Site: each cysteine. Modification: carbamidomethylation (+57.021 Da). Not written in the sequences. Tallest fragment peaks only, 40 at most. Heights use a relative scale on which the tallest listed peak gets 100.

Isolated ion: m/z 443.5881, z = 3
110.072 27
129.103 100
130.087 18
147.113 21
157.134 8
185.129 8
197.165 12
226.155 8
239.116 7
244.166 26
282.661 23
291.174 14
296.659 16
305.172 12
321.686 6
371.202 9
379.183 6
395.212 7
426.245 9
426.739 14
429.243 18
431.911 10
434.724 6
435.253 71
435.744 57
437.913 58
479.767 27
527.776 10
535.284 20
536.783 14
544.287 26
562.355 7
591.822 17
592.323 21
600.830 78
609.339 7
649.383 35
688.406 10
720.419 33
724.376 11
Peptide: KLETHASMRKK 99%
Calculated monoisotopic mass: 1327.7394 Da
Cleavages seen: 9 of 10
Protein match: Ran-binding protein 6 (RANBP6, O60518)
Protein positions: 106-116
Species: Homo sapiens
Observed mass: 1327.742 Da
Interpreted peaks:
110.072 27 imm H
129.103 100 y1-H2O
130.087 18 y1-NH3
147.113 21 y1
157.134 8 ?
185.129 8 ?
197.165 12 ?
226.155 8 ?
239.116 7 internal TH
244.166 26 ?
282.661 23 ?
291.174 14 ?
296.659 16 b5-NH3^2
305.172 12 b5^2
321.686 6 ?
371.202 9 ?
379.183 6 ?
395.212 7 ?
426.245 9 ?
426.739 14 ?
429.243 18 y7^2
431.911 10 ?
434.724 6 ?
435.253 71 ?
435.744 57 ?
437.913 58 precursor-NH3^3
479.767 27 y8^2
527.776 10 b9^2
535.284 20 y9-H2O^2
536.783 14 ?
544.287 26 y9^2
562.355 7 y4
591.822 17 b10^2
592.323 21 y10-NH3^2
600.830 78 y10^2
609.339 7 b5
649.383 35 y5
688.406 10 ?
720.419 33 y6
724.376 11 ?

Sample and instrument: Sample species: Homo sapiens. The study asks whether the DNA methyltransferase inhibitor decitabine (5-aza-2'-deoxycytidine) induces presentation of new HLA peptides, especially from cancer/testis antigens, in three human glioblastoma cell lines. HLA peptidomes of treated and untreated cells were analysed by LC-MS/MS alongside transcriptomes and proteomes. Sample conditions: material: glioblastoma cell line cells. Method used for fragmentation: HCD.